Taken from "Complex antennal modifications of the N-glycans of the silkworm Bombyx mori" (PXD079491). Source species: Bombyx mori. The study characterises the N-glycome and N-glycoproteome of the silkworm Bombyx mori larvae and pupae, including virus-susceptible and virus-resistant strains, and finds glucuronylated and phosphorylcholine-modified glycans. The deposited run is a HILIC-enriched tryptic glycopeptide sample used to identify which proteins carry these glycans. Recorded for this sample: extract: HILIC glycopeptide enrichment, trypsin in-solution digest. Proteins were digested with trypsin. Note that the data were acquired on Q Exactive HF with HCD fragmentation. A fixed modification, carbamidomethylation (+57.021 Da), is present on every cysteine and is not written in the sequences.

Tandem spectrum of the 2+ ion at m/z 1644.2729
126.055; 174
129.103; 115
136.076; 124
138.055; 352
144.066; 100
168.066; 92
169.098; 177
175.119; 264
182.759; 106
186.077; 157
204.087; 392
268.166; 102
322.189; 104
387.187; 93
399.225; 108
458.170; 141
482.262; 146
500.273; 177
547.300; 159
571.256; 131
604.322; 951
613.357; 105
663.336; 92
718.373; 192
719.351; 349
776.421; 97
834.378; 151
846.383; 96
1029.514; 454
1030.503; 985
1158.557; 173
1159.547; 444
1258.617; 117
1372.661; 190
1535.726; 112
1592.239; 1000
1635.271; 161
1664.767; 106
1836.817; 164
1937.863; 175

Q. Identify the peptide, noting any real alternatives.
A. LGLDTLYTGTTDVTGDEYNVEPVDN(deam)GPGAFR [0.98]

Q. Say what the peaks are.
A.
ion	m/z
y1+	175.119
y2+	322.189
y5+	547.300
y6+	604.322
y7+	719.351
y8+	834.378
y10+	1030.503
y11+	1159.547
y12+	1258.617
y13+	1372.661
y14+	1535.726
y15+	1664.767
y17+	1836.817
y18+	1937.863
b4+	399.225
b5+	500.273
b6+	613.357
b7+	776.421
b5-H2O+	482.262
parent-H2O++	1635.271
int. GLDT	387.187
imm. Y	136.076